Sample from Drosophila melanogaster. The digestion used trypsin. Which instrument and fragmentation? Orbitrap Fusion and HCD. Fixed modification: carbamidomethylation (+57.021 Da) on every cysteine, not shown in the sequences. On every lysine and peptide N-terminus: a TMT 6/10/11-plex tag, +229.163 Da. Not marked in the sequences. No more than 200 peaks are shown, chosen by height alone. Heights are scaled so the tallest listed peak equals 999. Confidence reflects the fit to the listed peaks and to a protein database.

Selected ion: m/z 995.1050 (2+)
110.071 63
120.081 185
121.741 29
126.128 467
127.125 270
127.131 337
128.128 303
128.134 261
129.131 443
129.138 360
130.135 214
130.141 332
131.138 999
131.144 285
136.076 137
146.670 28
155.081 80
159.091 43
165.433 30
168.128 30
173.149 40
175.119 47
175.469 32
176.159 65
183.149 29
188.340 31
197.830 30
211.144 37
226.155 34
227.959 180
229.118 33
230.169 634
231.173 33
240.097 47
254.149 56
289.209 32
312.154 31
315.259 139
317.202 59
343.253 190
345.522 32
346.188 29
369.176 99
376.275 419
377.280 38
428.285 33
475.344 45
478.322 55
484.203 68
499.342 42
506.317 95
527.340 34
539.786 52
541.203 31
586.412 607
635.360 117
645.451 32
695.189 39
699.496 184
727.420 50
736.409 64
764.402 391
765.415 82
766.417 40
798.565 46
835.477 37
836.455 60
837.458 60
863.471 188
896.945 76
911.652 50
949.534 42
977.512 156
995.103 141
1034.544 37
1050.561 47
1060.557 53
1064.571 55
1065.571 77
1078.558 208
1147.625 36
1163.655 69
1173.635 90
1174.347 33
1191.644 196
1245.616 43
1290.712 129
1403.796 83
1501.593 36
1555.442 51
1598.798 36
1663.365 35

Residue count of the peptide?
A total of 13 residues.

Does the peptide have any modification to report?
The answer is no.

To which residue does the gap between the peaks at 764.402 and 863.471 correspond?
The spacing of 99.069 matches valine (V), whose residue mass is 99.068.

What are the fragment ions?
y1+: 376.275
y3+: 586.412
y4+: 699.496
y5+: 798.565
y6+: 911.652
b1+: 343.253
b2+: 506.317
b3+: 635.360
b4+: 764.402
b5+: 863.471
b6+: 977.512
b7+: 1078.558
b8+: 1191.644
b9+: 1290.712
b10+: 1403.796
b7-H2O+: 1060.557
b8-H2O+: 1173.635
a1+: 315.259
a2+: 478.322
a4+: 736.409
a5+: 835.477
a7+: 1050.561
a8+: 1163.655
parent++: 995.103
internal-LP-CO: 183.149
internal-LP: 211.144
internal-EV: 229.118
imm Y: 136.076
intact tag: 230.169
tag reporter: 126.128
tag reporter: 127.125
tag reporter: 127.131
tag reporter: 128.128
tag reporter: 128.134
tag reporter: 129.131
tag reporter: 129.138
tag reporter: 130.135
tag reporter: 130.141
tag reporter: 131.138
tag reporter: 131.144
intact tag isotope: 231.173
y1+ isotope: 377.280

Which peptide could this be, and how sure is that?
LYEEVNTLVLPIK (99%)

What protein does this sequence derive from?
Laminin subunit alpha (LanA, Q00174), residues 2286 to 2298 (other genes whose proteins hold it: 1).

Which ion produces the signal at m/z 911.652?
What appears at m/z 911.652 is y6+, namely the last 6 residues (LVLPIK), charge 1+.

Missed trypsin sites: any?
Missed sites: 0.